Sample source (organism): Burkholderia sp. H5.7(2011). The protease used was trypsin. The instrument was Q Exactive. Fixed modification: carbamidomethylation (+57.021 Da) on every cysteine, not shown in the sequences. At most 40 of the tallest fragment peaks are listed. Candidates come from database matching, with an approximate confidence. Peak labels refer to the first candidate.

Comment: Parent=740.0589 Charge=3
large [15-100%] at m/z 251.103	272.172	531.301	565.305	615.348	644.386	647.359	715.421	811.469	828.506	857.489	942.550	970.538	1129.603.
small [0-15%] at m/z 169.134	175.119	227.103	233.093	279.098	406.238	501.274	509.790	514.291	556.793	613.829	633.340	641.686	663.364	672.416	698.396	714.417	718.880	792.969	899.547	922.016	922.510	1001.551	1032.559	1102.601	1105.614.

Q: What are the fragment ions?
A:
m/z 175.12: y1
m/z 227.10: int PE
m/z 251.10: a2
m/z 272.17: y2
m/z 279.10: b2
m/z 406.24: y7(2+)
m/z 615.35: y5
m/z 647.36: y16(3+)
m/z 714.42: y6
m/z 792.97: y13(2+)
m/z 811.47: y7
m/z 857.49: y14(2+)
m/z 922.02: y15(2+)
m/z 922.51: y8-NH3
m/z 970.54: y16(2+)
m/z 1102.60: y9

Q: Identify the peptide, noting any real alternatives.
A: YDPEEKRVVYQPVTIEPR (confidence 0.99)